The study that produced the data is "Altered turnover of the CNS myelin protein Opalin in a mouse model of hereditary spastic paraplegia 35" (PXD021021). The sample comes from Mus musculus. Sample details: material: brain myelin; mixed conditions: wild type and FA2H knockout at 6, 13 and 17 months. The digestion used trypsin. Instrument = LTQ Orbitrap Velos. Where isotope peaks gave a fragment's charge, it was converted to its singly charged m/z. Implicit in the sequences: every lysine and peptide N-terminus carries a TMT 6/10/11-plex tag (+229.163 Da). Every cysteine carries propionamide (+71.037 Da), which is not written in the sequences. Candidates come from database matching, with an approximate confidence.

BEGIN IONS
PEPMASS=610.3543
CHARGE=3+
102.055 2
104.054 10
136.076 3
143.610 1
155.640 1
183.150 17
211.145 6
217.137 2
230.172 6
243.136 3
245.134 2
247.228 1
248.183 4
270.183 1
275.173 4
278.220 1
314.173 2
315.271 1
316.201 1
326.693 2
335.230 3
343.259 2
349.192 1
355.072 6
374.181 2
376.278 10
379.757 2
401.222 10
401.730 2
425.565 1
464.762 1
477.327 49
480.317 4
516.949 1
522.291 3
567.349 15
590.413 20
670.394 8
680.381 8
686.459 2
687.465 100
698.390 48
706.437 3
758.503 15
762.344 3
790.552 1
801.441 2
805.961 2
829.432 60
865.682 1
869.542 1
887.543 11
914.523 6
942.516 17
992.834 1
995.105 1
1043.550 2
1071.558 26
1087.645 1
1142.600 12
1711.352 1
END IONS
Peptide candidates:
  IHSMMIEAPITK	0.99
Mods: only the fixed ones | Elemental formula: C76[13C]8H143N17[15N]2O21S2 | Theoretical neutral mass: 1828.0356 Da | Error: +3.0 ppm | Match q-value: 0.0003 | Protein: High affinity cAMP-specific and IBMX-insensitive 3',5'-cyclic phosphodiesterase 8A (Pde8a, O88502) | Residues: 380-391 | Organism: Mus musculus | Observed mass: 1828.041 Da
Peak labels:
102.055: imm E
104.054: imm M
183.150: int PI-CO
211.145: int PI
217.137: int MI-CO
230.172: whole tag
243.136: int IE
245.134: int MI
275.173: b3-H2O 2+
314.173: int IEA
335.230: y4-H2O 2+
343.259: b1
376.278: y1
379.757: y5 2+
477.327: y2
480.317: b2
567.349: b3
590.413: y3
670.394: a4
680.381: b4-H2O
687.465: y4
698.390: b4
758.503: y5
801.441: a5
829.432: b5
869.542: y6-H2O
887.543: y6
914.523: a6
942.516: b6
1071.558: b7
1142.600: b8